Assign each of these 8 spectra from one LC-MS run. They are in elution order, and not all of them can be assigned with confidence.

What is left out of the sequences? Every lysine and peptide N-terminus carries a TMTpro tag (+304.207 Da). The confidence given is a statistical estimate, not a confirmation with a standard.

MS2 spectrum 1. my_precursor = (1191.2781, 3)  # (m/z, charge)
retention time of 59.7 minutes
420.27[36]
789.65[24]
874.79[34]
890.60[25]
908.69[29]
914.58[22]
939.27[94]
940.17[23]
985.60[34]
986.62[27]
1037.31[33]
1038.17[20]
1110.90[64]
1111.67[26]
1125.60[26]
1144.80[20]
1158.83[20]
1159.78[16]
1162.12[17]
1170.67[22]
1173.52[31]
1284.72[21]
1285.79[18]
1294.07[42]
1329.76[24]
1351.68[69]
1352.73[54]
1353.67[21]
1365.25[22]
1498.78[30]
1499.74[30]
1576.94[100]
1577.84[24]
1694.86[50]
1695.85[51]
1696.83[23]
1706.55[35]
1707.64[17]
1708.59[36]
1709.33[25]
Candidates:
1. DPVQVAAPSDHGVGIEPVFPENTEN[+0.9840]SEK 0.15
2. DPVQVAAPSDHGVGIEPVFPEN[+0.9840]TENSEK 0.05
3. DPVQVAAPSDHGVGIEPVFPENTENSEK isolated at M+1 0.05
Precursor neutral mass: 3570.812 Da
Annotation (best match): {"420.27": "b1", "789.65": "b13^2", "874.79": "b15^2", "914.58": "b6", "939.27": "b16^2", "985.60": "b7", "986.62": "b7 13C", "1037.31": "b18^2", "1110.90": "b19^2", "1144.80": "y18^2", "1284.72": "b10", "1285.79": "b10 13C", "1294.07": "y21^2", "1329.76": "y22^2", "1365.25": "y23^2", "1499.74": "y10", "1576.94": "y27^2", "1695.85": "y12", "1696.83": "y12 13C"}

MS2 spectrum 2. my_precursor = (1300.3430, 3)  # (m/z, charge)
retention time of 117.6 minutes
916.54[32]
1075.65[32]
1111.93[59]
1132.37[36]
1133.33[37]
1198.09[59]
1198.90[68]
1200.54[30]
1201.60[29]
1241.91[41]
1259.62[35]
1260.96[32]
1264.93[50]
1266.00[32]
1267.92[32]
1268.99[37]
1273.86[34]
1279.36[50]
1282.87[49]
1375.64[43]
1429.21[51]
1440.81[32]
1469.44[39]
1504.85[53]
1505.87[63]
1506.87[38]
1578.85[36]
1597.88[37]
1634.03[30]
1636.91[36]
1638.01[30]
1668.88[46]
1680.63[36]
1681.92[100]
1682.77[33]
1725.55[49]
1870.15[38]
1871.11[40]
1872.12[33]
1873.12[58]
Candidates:
1. QAEAFLN[+0.9840]NQEYVLAHTEMPTTLEGAEAAIK 0.15
2. QAEAFLNN[+0.9840]QEYVLAHTEMPTTLEGAEAAIK 0.10
3. QAEAFLNNQEYVLAHTEMPTTLEGAEAAIK isolated at M+1 0.10
4. QAEAFLNNQ[+0.9840]EYVLAHTEMPTTLEGAEAAIK 0.10
Precursor neutral mass: 3898.007 Da
Annotation (best match): {"1198.09": "b18^2", "1504.85": "y12", "1505.87": "y12 13C", "1634.03": "y27^2"}

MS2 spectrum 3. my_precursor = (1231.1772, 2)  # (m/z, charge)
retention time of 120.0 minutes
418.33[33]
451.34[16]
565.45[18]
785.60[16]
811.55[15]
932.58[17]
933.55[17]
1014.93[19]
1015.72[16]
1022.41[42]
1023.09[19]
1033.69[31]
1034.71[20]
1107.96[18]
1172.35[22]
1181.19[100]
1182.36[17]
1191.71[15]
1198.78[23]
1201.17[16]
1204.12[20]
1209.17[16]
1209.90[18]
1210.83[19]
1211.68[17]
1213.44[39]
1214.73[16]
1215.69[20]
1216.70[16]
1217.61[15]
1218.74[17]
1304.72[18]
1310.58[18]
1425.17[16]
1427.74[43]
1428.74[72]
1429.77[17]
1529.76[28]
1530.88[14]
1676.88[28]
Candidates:
1. LPNGVFTPDFQEFVNK isolated at M+1 0.75
2. LPNGVFTPDFQ[+0.9840]EFVNK 0.25
The extra dalton could be deamidation or an isotope peak.
Precursor neutral mass: 2460.340 Da (M+1 peak)
Annotation (best match): {"418.33": "b1", "451.34": "y1", "565.45": "y2", "785.60": "b5", "811.55": "y4", "932.58": "b6", "1022.41": "y15^2", "1033.69": "b7", "1034.71": "b7 13C", "1215.69": "y7", "1216.70": "y7 13C", "1427.74": "y9"}

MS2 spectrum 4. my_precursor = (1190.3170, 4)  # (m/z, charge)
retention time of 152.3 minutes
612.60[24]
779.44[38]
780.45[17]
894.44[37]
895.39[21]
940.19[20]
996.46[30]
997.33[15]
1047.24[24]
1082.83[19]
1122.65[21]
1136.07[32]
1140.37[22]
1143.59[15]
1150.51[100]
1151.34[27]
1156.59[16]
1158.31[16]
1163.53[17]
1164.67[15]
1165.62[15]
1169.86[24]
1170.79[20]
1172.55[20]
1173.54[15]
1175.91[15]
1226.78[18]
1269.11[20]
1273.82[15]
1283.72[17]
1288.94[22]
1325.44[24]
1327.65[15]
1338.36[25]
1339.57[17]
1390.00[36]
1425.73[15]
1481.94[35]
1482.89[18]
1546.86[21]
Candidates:
1. EKDLEPWDAGELTAN[+0.9840]EELEALENDVSNGWDPNDMFR 0.35
2. EKDLEPWDAGELTANEELEALENDVSNGWDPNDMFR isolated at M+1 0.30
3. EKDLEPWDAGELTANEELEALENDVSN[+0.9840]GWDPNDMFR 0.15
Precursor neutral mass: 4757.239 Da
Annotation (best match): {"612.60": "b5^2", "779.44": "y6", "780.45": "y6 13C", "894.44": "y7", "895.39": "y7 13C", "940.19": "b11^2", "996.46": "b12^2", "1047.24": "b13^2", "1082.83": "b14^2", "1140.37": "b15^2", "1175.91": "y20^2", "1269.11": "b17^2", "1338.36": "y11", "1390.00": "b19^2", "1425.73": "b20^2", "1481.94": "b21^2", "1546.86": "b22^2"}

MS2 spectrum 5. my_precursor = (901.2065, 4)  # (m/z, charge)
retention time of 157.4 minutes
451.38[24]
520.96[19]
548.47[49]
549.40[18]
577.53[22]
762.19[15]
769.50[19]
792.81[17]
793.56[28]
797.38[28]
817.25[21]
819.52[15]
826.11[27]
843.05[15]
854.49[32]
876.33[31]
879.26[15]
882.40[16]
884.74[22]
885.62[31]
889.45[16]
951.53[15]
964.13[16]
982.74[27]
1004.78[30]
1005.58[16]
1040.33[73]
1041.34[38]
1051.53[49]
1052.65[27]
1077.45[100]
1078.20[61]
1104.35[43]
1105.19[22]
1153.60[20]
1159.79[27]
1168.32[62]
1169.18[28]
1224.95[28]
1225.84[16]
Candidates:
1. DTEGFGELLQQAEQLAAETEGISELPHVER isolated at M+1 0.85
Modifications: only the fixed ones; Chemical formula: C149[13C]7H247N39[15N]2O56; Theoretical neutral mass: 3599.7916 Da; Precursor neutral mass: 3600.797 Da (M+1 peak)
Annotation: {"577.53": "b8^2", "819.52": "y15^2", "854.49": "b5", "876.33": "y16^2", "982.74": "b15^2", "1004.78": "y18^2", "1040.33": "y19^2 or b7", "1104.35": "y20^2", "1153.60": "b8", "1159.79": "b19-18^2 or y21-17^2", "1168.32": "y21^2", "1224.95": "y22^2"}

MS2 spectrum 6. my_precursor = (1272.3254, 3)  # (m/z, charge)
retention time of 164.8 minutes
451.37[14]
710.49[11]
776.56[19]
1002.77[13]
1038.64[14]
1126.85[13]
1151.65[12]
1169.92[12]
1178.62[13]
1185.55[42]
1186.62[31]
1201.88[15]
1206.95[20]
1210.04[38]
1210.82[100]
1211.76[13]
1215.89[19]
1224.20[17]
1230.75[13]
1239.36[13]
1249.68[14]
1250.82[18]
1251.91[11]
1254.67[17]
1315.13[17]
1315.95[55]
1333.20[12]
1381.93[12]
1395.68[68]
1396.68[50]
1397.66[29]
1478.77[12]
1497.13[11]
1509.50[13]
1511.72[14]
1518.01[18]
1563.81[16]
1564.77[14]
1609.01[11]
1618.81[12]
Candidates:
1. MYPTDDSAPLPAGTLDQPLFEVIQEAMQK isolated at M+1 0.80
2. MYPTDDSAPLPAGTLDQ[+0.9840]PLFEVIQEAMQK 0.10
The extra dalton could be deamidation or an isotope peak.
Precursor neutral mass: 3813.954 Da (M+1 peak)
Annotation (best match): {"451.37": "y1", "710.49": "y3", "1038.64": "y6", "1151.65": "y7", "1185.55": "b8", "1186.62": "b8 13C", "1210.04": "y19^2", "1250.82": "y8", "1251.91": "y8 13C", "1254.67": "a9", "1315.13": "y21^2", "1395.68": "b10", "1396.68": "b10 13C", "1509.50": "y25^2", "1563.81": "b12", "1564.77": "b12 13C"}

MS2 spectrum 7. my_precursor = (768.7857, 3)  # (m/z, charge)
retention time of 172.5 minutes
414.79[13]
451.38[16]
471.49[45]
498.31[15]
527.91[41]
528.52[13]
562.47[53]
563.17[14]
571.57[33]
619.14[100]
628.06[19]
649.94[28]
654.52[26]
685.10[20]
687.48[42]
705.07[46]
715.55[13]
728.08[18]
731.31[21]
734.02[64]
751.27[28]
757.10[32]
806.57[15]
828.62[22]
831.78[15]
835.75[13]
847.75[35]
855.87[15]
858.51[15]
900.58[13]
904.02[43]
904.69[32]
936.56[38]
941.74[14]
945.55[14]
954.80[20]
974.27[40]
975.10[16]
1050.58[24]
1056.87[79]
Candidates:
1. LSPILLLSLNPDIITGFSS 0.90
Modifications: only the fixed ones; Chemical formula: C101[13C]7H179N21[15N]2O31; Theoretical neutral mass: 2303.3313 Da; Precursor neutral mass: 2303.335 Da
Annotation: {"498.31": "y5", "619.14": "b9-18^2", "628.06": "b9^2", "685.10": "b10^2", "715.55": "b4", "828.62": "b5", "847.75": "b13^2", "904.02": "b14^2", "936.56": "y9", "941.74": "b6", "954.80": "b15^2", "974.27": "b16-18^2", "1050.58": "y10", "1056.87": "b17^2"}

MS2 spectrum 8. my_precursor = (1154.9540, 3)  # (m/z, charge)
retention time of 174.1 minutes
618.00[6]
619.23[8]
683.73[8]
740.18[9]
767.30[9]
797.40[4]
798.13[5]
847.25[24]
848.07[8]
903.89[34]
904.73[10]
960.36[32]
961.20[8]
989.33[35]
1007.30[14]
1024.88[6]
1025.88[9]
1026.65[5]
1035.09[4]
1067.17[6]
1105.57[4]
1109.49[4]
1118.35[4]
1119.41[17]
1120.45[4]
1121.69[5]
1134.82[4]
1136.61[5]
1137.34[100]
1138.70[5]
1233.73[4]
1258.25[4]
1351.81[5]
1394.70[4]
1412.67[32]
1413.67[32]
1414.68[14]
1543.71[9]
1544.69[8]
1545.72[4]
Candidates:
1. TVQLLLDFMLDVLLMPYGYVLNESQSR isolated at M+1 0.55
Precursor neutral mass: 3461.840 Da (M+1 peak)
Annotation: {"683.73": "b9^2", "740.18": "b10^2", "847.25": "b12^2", "903.89": "b13^2", "960.36": "b14^2", "1025.88": "b15^2", "1105.57": "y19-18^2", "1394.70": "y12-18", "1412.67": "y12", "1413.67": "y12 13C", "1543.71": "y13", "1544.69": "y13 13C"}

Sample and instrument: Organism: Homo sapiens. HEK293T cells were subjected to Torin1 treatment or withdrawal of single amino acids, and newly synthesized proteins were labelled with azidohomoalanine, enriched on streptavidin and quantified by TMTpro 16plex. Conditions of this sample: strain: HEK293T; material: cultured cells; extract: AHA-labelled newly synthesized proteins, streptavidin enrichment. The digestion used trypsin. The measurements used Orbitrap Fusion Lumos as the mass spectrometer and CID for fragmentation. Fragment m/z values are accurate only to about 0.5.